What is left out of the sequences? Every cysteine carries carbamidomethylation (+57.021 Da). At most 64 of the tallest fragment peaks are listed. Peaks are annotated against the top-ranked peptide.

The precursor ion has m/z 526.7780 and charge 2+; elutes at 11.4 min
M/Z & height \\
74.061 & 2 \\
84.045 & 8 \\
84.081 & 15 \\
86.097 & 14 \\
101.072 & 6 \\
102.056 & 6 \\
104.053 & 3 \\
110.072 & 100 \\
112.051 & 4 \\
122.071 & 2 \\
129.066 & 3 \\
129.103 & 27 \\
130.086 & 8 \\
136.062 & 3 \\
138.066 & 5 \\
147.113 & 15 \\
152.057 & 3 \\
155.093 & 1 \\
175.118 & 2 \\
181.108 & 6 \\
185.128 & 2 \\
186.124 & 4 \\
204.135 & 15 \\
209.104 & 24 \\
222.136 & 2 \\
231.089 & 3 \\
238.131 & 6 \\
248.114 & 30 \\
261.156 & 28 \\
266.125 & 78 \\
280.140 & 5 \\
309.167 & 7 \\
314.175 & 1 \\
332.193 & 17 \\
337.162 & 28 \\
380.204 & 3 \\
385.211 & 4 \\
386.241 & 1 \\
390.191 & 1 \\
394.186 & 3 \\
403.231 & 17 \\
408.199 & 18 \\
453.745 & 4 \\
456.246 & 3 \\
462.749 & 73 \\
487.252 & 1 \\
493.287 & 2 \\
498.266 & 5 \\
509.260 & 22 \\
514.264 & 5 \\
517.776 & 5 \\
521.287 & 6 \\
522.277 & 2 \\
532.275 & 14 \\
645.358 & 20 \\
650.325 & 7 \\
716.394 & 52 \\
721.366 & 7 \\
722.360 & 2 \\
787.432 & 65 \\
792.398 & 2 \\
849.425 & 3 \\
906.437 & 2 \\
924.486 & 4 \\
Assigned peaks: 84.045 = E-H2O immonium; 84.081 = K-NH3 immonium; 86.097 = L/I immonium; 101.072 = a2+; 102.056 = E immonium; 110.072 = H immonium; 129.066 = b2+; 129.103 = y1-H2O+; 130.086 = y1-NH3+; 147.113 = y1+; 181.108 = int. AH-CO; 185.128 = int. AI; 186.124 = y2-H2O+; 204.135 = y2+; 209.104 = int. AH; 238.131 = a3+; 248.114 = b3-H2O+; 261.156 = y3+; 266.125 = b3+; 280.140 = int. AHA; 309.167 = a4+; 314.175 = y7-H2O++; 332.193 = y4+; 337.162 = b4+; 380.204 = a5+; 385.211 = y9-H2O++; 390.191 = b5-H2O+; 403.231 = y5+; 408.199 = b5+; 453.745 = y10-H2O++; 462.749 = y10++; 493.287 = a6+; 498.266 = y11++; 514.264 = y6-H2O+; 517.776 = parent-H2O++; 521.287 = b6+; 532.275 = y6+; 645.358 = y7+; 650.325 = b7+; 716.394 = y8+; 721.366 = b8+; 722.360 = b8+ iso1; 787.432 = y9+; 792.398 = b9+; 849.425 = b10+; 906.437 = b11+; 924.486 = y10+
Peptide matches:
  GAHAAIEAAGGK: confident
Molecular formula: C44H73N15O15
Calculated mass: 1051.5411 Da
Precursor error: +0.4 ppm
Matched intensity: 92%
Cleavages seen: 11 of 11
Source protein: Large ribosomal subunit protein uL15 (rplO, Q7MYH0)
Residues: 130-141
Protein's organism: Photorhabdus laumondii
Precursor neutral mass: 1051.541 Da
Order not fixed by the main ion series: none

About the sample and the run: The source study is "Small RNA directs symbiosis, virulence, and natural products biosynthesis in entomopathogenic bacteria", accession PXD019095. Origin (species): Photorhabdus laumondii. Digestion: trypsin. Acquired on Q Exactive.